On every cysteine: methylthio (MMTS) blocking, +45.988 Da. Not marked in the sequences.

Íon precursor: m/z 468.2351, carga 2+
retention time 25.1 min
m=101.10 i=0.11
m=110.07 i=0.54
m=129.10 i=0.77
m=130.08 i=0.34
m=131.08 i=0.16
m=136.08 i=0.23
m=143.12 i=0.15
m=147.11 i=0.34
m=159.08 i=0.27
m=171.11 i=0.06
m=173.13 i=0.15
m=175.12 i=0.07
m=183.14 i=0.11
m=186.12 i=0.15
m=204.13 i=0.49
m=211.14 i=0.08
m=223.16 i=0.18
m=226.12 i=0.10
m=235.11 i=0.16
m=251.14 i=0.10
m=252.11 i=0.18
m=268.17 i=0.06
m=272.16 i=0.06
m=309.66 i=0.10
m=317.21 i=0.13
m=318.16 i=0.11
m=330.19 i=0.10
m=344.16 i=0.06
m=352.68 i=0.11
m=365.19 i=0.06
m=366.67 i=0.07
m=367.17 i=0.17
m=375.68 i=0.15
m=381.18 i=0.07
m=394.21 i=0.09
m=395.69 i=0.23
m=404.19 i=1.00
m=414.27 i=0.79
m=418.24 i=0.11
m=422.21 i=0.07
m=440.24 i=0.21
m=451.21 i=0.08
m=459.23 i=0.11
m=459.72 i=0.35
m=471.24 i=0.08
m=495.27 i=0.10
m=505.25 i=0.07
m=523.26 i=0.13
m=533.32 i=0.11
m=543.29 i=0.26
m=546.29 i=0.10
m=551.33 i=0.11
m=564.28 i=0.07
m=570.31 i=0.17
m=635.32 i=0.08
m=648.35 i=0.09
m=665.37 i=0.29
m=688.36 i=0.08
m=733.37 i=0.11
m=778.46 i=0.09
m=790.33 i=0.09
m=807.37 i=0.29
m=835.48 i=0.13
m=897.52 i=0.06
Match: KM(+15.99)NLDNGK
ID confidence: 80%
Labelled peaks: 147.11 is y(1) +K, 204.13 is y(2) +G, 546.29 is y(5) +LDN, 807.37 is y(7) +M(+15.99)N, 404.19 is y(7)++, 366.67 is b(6)++, 129.10 is y(1)-H2O, 130.08 is y(1)-NH3, 186.12 is y(2)-H2O, 459.23 is prec-H2O++, 459.72 is prec-NH3++

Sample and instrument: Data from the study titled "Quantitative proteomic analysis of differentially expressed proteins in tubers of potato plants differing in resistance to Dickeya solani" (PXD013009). Species: Solanum tuberosum. Experimental condition: material: tuber tissue. Proteins were digested with trypsin. Instrument | Q Exactive.